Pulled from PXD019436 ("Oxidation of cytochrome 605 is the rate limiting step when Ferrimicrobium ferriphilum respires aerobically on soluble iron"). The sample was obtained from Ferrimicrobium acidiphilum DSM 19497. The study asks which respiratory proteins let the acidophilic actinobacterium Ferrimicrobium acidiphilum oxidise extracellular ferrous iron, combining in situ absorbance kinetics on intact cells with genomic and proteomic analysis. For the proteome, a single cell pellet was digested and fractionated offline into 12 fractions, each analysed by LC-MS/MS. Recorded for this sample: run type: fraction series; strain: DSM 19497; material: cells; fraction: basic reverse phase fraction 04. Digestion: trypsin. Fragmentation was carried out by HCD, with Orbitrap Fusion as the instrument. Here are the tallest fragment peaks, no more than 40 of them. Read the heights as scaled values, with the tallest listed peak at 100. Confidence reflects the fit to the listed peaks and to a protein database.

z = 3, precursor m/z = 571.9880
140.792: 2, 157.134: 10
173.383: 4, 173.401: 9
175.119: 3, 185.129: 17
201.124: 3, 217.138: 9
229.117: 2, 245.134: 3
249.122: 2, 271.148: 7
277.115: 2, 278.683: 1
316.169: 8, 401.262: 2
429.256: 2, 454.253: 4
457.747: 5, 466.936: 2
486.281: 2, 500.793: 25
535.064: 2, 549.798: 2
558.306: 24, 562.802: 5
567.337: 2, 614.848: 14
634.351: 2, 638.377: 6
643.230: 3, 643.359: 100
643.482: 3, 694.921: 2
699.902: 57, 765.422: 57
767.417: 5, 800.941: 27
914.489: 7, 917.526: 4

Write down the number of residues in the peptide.
Length: 16 residues.

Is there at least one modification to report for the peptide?
Yes. Modification list: deamidation on N7.

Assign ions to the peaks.
175.12 is y1 | 500.79 is y9 2+ | 558.31 is y10 2+ | 614.85 is y11 2+ | 643.36 is y12 2+ | 699.90 is y13 2+ | 466.94 is y13 3+ | 765.42 is y14 2+ | 800.94 is y15 2+ | 185.13 is b2 | 316.17 is b3 | 429.26 is b4 | 486.28 is b5 | 549.80 is y10-NH3 2+ | 634.35 is y12-H2O 2+ | 157.13 is a2 | 401.26 is a4 | 201.12 is internal-LN[Deamidated]-CO | 217.14 is internal-ML-CO | 229.12 is internal-LN[Deamidated] | 245.13 is internal-ML

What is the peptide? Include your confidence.
#1 LAMLGLN[Deamidated]SMRPIVAAR | 98%